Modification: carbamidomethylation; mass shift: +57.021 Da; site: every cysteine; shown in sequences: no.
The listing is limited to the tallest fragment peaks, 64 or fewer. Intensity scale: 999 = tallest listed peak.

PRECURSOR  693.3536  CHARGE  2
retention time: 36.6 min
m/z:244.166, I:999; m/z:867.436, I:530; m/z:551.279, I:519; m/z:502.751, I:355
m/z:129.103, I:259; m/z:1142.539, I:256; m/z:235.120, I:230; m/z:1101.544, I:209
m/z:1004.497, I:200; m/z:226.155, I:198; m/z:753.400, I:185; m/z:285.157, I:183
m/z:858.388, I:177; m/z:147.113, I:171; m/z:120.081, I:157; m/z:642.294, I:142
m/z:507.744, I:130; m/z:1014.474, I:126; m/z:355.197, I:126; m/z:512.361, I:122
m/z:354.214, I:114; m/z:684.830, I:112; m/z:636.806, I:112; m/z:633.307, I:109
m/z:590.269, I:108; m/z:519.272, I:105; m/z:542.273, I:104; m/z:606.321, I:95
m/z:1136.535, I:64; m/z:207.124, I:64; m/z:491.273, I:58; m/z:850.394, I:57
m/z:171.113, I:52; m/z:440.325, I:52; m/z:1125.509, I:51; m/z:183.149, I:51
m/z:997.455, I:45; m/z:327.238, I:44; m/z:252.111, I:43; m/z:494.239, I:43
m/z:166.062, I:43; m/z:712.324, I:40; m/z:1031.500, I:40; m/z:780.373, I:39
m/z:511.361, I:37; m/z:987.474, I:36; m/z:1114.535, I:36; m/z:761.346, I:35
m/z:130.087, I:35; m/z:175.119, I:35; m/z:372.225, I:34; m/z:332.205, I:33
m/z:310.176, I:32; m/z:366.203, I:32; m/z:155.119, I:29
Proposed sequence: IGNPHNFSFQPK, 99%
Molecular formula: C64H92N18O17
Explained intensity: 83%
Bond coverage: 10 of 11
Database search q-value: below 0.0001
From protein: Serine--tRNA ligase (serS, Q57DM2)
Location: 128-139
Order not fixed by the main ion series: S8-F9
Marked peaks: Imm-F = 120.081, y(1)-H2O = 129.103, y(1)-NH3 = 130.087, y(1) = 147.113, b(2) = 171.113, int PH-CO = 207.124, y(2)-H2O = 226.155, int PH = 235.120, y(2) = 244.166, int HN = 252.111, b(3) = 285.157, y(3)-H2O = 354.214, y(3)-NH3 = 355.197, y(3) = 372.225, a(5) = 491.273, y(8)-NH3 2+ = 494.239, y(8) 2+ = 502.751, b(9) 2+ = 507.744, b(5) = 519.272, y(9)-H2O 2+ = 542.273, y(9) 2+ = 551.279, y(5) = 606.321, b(6) = 633.307, y(11) 2+ = 636.806, y(6) = 753.400, b(7) = 780.373, b(8)-NH3 = 850.394, y(7) = 867.436, y(8)-NH3 = 987.474, b(9)-NH3 = 997.455, y(8) = 1004.497, b(9) = 1014.474, y(9) = 1101.544, b(10)-NH3 = 1125.509, b(10) = 1142.539

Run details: Biological source: Brucella abortus. Cells were washed, sonicated in lysis buffer, then proteins were reduced, alkylated and trypsin-digested in solution. Nano-LC C18, 195 min gradient, Q Exactive HF, data-dependent top-15 HCD, label-free quantification with Proteome Discoverer/SEQUEST. Cleaved with trypsin.